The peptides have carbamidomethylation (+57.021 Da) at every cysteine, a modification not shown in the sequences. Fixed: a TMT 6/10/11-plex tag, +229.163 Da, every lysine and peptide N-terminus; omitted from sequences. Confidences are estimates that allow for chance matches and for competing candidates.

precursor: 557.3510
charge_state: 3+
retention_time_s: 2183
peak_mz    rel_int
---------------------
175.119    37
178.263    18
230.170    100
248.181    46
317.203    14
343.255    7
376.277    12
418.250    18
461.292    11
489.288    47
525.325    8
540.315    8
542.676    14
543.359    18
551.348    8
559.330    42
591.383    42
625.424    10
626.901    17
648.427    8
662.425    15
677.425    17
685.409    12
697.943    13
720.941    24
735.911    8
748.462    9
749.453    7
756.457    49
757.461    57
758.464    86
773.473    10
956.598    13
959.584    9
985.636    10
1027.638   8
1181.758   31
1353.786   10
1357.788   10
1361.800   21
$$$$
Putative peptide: STAPVAKPLATR (near certain, 99%)
PTMs: only the fixed ones; Elemental formula: C69[13C]8H134N18[15N]2O20; Monoisotopic mass: 1669.0292 Da; Precursor mass error: +1.2 ppm; Backbone bonds with an ion: 7 of 11; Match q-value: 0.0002; From protein: SUZ12 polycomb repressive complex 2 subunit (Suz12, A0A8C2LZF2); Residues: 370-381; Neutral mass: 1669.031 Da; Stretches of unproven order: P4-V5, A6-L9
Identified fragments: 230.170 (tag ion), 489.288 (b_3), 591.383 (y_9++), 175.119 (y_1), 1181.758 (y_9), 418.250 (b_2), 677.425 (y_11++), 626.901 (y_10++), 662.425 (b_9++), 317.203 (b_1), 697.943 (b_10++), 685.409 (b_5), 461.292 (a_3), 625.424 (PVAK internal), 985.636 (y_7), 748.462 (b_11++), 540.315 (y_5-NH3), 551.348 (parent-H2O+++)

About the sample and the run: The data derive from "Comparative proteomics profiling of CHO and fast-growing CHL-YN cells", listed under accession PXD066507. The analysed material came from Cricetulus griseus. The study compares the proteomes of antibody-producing Chinese hamster lung (CHL-YN) cells, antibody-producing CHO-K1 cells and Chinese hamster lung tissue. The aim is to find which features of the fast-growing CHL-YN host come from the tissue and which are unique to the cell line. Biological triplicates of each group were TMT10plex-labelled, pooled and fractionated into 24 fractions, so each run holds all groups. Proteolysis: trypsin. Run on Orbitrap Fusion Lumos, fragmented with HCD.